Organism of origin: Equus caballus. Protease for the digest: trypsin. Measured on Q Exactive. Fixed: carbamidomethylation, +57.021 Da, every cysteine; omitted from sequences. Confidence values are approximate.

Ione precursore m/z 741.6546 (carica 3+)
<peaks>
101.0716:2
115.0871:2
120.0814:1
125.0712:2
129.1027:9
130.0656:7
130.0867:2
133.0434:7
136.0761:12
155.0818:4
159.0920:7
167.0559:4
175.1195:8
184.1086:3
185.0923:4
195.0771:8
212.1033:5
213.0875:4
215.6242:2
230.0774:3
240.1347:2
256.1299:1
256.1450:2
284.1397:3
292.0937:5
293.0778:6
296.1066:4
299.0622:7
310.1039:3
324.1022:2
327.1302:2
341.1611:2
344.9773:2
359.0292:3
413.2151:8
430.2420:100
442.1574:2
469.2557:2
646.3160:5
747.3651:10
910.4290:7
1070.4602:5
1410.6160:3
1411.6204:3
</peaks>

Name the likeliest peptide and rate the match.
NPDNDEKGPWCYTTDPGTR
Match confidence: high

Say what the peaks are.
mz,ion
133.0434,immonium C(cam)
136.0761,immonium Y
155.0818,int(GP)
159.0920,immonium W
175.1195,y1
184.1086,a2
185.0923,int(PD-CO)
195.0771,b2-NH3
212.1033,b2
213.0875,int(PD)
215.6242,y4++
230.0774,int(DN)
256.1299,int(PGT)
256.1450,int(PW-CO)
284.1397,int(PW)
296.1066,int(CY-CO)
310.1039,b3-NH3
324.1022,int(CY)
327.1302,b3
341.1611,int(GPW)
413.2151,y4-NH3
430.2420,y4
442.1574,int(PDND)
469.2557,int(KGPW)
646.3160,y6
747.3651,y7
910.4290,y8
1070.4602,y9
1410.6160,y12
1411.6204,y12 isotope